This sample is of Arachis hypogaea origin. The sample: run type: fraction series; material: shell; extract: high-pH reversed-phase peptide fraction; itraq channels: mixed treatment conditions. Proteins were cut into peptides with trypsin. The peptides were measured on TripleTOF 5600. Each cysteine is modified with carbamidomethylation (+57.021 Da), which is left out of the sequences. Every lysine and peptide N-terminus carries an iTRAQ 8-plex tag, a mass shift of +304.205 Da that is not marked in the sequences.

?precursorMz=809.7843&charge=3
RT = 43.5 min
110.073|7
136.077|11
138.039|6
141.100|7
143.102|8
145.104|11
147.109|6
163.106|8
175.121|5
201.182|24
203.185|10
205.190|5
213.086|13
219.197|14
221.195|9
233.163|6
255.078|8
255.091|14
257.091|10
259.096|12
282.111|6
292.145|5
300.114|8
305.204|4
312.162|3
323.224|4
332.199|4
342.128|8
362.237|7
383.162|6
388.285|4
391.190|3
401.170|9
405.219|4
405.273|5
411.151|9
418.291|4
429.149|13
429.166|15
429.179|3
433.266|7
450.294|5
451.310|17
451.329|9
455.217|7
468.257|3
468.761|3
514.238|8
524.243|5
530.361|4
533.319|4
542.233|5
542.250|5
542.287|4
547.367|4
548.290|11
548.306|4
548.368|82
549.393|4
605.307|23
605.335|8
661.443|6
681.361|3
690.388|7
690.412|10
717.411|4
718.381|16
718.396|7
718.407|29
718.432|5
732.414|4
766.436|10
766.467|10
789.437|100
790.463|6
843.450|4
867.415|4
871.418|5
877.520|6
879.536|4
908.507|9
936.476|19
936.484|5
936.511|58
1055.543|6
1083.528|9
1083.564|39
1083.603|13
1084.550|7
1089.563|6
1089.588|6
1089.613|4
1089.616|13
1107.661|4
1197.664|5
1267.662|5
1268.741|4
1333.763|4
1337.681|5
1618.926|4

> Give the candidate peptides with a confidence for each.
GADGIAFFIAAPDSEIPK
Conf.: 99%

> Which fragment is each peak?
b(6) 789.437, y(2) 548.368, b(7) 936.511, b(8) 1083.564, b(5) 718.407, b(4) 605.307, y(1) 451.310, a(7) 908.507, b(1) 362.237, b(2) 433.266, y(3) 661.443, y(5) 877.520, a(2) 405.273, y(7) 1089.613, b(3) 548.306, y(2)-H2O 530.361